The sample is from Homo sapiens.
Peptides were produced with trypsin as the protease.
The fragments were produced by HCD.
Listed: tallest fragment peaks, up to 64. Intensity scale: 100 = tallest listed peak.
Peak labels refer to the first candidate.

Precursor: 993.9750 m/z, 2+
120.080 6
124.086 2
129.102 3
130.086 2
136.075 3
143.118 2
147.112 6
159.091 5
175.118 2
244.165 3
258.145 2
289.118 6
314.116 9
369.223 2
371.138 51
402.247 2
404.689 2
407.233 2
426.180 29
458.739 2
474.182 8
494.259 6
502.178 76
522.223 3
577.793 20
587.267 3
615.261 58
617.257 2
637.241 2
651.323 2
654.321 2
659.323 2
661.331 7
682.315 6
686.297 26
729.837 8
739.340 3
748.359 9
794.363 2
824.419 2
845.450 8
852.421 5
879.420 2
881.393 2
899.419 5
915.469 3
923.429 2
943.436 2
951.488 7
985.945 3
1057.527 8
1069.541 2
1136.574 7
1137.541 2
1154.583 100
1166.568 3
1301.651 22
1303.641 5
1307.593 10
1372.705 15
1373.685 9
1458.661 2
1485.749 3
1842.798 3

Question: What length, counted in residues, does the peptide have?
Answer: The peptide is 18 residues long.

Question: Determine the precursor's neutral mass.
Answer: 1985.935 Da, the result of (m/z minus 1.00728) times 2.

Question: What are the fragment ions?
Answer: 147.11 (y1), 494.26 (y4), 845.45 (y7), 1057.53 (y9), 1154.58 (y10), 577.79 (y10^2+), 1301.65 (y11), 651.32 (y11^2+), 314.12 (b3), 371.14 (b4), 502.18 (b5), 615.26 (b6), 686.30 (b7), 129.10 (y1-H2O), 130.09 (y1-NH3), 1136.57 (y10-H2O), 474.18 (a5), 587.27 (a6), 661.33 (PPDTHI internal), 120.08 (immonium F), 136.08 (immonium Y)

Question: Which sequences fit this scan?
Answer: [Gln->pyro-Glu]-QAMGMLAFPPDTHISPYK
Conf.: 99%

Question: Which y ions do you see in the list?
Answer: y1, y4, y7, y9, y10 and y11.

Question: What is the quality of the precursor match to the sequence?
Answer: Calculated m/z 993.9762 implies an error of -1.3 ppm.